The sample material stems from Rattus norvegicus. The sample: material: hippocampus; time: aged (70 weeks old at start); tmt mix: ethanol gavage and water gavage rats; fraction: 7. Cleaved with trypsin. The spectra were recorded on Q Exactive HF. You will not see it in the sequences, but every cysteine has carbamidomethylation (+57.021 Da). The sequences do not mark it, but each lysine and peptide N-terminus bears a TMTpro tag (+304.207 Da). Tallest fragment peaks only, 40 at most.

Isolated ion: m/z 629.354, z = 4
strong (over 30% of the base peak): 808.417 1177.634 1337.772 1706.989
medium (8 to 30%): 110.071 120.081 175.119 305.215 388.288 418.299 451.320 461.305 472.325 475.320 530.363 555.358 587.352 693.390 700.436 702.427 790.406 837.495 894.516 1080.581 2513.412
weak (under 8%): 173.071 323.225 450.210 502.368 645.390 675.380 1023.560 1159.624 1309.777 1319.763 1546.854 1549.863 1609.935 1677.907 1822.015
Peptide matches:
- LGW(diox)DPKPGEGHLDALLR [probable, 90%]
Modifications: dioxidation on W3
Elemental formula: C101[13C]14H182N26[15N]4O32
Matched intensity: 83%
Bond coverage: 14 of 16
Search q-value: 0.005
Protein match: Aminopeptidase (Npepps, F1M9V7)
Position in protein: 691-707
Neutral mass: 2513.387 Da
Matched peaks:
imm(H)	110.07
y1	175.12
whole tag	305.22
b1	418.30
y4	472.33
b2	475.32
internal-PK-CO	502.37
internal-PK	530.36
y5	587.35
internal-DPK	645.39
b3-H2O	675.38
b3	693.39
y6	700.44
b4-H2O	790.41
b4	808.42
y7	837.50
y8	894.52
y9	1023.56
y10	1080.58
y11-H2O	1159.62
y11	1177.63
a6	1309.78
b6-H2O	1319.76
b6	1337.77
y12	1609.94
b10	1677.91
y13	1706.99
y14	1822.02